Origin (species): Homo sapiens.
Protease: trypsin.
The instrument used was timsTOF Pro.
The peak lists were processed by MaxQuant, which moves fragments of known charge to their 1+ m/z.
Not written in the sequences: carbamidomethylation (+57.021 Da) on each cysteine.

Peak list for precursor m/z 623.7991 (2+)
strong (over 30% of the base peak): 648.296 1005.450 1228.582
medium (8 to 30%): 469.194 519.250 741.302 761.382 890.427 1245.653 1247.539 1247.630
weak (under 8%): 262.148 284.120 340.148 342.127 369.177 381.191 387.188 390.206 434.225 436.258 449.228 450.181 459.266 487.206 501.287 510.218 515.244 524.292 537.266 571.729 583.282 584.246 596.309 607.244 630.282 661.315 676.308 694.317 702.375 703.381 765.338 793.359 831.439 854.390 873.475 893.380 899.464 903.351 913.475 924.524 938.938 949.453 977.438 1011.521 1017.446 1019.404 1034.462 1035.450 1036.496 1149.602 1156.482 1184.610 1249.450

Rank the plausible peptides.
QIDELEETNR (secure)

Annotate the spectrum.
390.206 [y3], 519.250 [y4], 648.296 [y5], 761.382 [y6], 381.191 [y6++], 890.427 [y7], 1005.450 [y8], 630.282 [y5-H2O], 340.148 [b3-NH3], 469.194 [b4-NH3], 487.206 [internal DELE]

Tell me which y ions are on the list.
y3, y4, y5, y6, y7 and y8.

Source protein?
Filamin A-interacting protein 1-like (FILIP1L, Q4L180), residues 333 to 342.

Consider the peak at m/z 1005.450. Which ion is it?
The annotation at m/z 1005.450 is y8, which stands for the last 8 residues (DELEETNR), charge 1+.

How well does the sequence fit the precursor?
Calculated m/z: 623.7991; error: 0.0 ppm.